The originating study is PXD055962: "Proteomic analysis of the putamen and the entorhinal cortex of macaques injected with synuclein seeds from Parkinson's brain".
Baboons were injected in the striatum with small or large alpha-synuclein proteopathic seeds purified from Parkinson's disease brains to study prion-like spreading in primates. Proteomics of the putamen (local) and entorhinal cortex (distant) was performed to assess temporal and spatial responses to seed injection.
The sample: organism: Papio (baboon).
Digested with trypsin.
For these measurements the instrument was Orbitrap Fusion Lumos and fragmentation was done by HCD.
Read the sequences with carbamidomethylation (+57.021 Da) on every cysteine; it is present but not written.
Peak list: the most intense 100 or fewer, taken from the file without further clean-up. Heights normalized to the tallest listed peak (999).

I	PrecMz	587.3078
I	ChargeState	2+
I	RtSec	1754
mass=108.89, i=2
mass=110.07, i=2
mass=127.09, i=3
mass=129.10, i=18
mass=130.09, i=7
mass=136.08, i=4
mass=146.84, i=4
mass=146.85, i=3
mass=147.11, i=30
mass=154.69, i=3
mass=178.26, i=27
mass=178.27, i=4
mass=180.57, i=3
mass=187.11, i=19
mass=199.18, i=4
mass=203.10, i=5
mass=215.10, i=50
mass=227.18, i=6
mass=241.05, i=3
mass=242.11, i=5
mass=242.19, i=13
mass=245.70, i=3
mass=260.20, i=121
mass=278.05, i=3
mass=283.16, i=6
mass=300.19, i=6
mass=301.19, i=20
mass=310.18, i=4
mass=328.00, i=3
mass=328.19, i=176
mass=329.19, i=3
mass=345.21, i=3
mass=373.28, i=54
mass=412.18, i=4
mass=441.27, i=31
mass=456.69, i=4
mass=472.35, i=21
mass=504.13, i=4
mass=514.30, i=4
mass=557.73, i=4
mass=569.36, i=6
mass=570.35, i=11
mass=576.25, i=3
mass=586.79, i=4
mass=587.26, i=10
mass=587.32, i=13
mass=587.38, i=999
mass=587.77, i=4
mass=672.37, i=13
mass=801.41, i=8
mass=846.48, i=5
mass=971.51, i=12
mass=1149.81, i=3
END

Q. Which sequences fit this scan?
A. TTGLEASGGVPGK, 99%

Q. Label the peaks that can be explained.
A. 147.11 y1, 301.19 y3, 187.11 y2-NH3, 129.10 y1-H2O, 672.37 y8, 971.51 y11, 801.41 y9, 130.09 y1-NH3, 242.11 b3-H2O, 203.10 b2, 514.30 y6

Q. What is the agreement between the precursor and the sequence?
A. Compared with the calculated m/z (587.3091), the error amounts to -2.3 ppm.

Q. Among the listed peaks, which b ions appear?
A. b2.

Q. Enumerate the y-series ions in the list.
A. y1, y3, y6, y8, y9 and y11.

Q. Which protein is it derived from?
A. Copine-5 (CPNE5, A0A096NHT0, Papio anubis), residues 165 to 177.